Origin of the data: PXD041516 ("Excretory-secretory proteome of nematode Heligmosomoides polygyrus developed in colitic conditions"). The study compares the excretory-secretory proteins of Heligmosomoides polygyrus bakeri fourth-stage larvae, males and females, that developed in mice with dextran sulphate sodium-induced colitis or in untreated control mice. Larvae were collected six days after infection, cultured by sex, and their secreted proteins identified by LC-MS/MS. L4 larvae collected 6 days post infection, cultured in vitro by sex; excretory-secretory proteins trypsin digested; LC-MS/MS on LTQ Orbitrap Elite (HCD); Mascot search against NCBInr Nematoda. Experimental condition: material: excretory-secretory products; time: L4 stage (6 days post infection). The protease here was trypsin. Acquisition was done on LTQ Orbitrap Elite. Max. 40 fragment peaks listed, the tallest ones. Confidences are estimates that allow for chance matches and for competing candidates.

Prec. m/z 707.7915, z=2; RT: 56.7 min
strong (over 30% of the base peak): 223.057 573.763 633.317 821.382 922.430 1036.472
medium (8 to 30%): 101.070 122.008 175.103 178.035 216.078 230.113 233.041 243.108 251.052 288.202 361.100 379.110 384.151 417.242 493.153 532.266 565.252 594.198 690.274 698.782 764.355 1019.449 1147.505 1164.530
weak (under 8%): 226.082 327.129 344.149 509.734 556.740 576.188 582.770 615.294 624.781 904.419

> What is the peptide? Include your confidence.
C[Methylthio]TQNTGMTDELR (confidence 0.99)

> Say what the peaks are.
m/z 821.382: y7
m/z 1036.472: y9
m/z 922.430: y8
m/z 633.317: y5
m/z 573.763: y10-H2O^2
m/z 223.057: a2
m/z 101.070: imm Q
m/z 1019.449: y9-NH3
m/z 764.355: y6
m/z 361.100: b3-H2O
m/z 251.052: b2
m/z 233.041: b2-H2O
m/z 1147.505: y10-NH3
m/z 288.202: y2
m/z 1164.530: y10
m/z 417.242: y3
m/z 243.108: int. QN
m/z 698.782: precursor-H2O^2
m/z 230.113: int. TQ
m/z 379.110: b3
m/z 594.198: b5
m/z 493.153: b4
m/z 122.008: a1
m/z 624.781: y11-NH3^2
m/z 904.419: y8-H2O
m/z 582.770: y10^2
m/z 576.188: b5-H2O
m/z 509.734: y9-H2O^2

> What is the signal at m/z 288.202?
Ion y2 is the peak at m/z 288.202: the last 2 residues (LR), charge 1+.

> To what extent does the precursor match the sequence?
The m/z calculates to 707.7916, so the error is -0.2 ppm.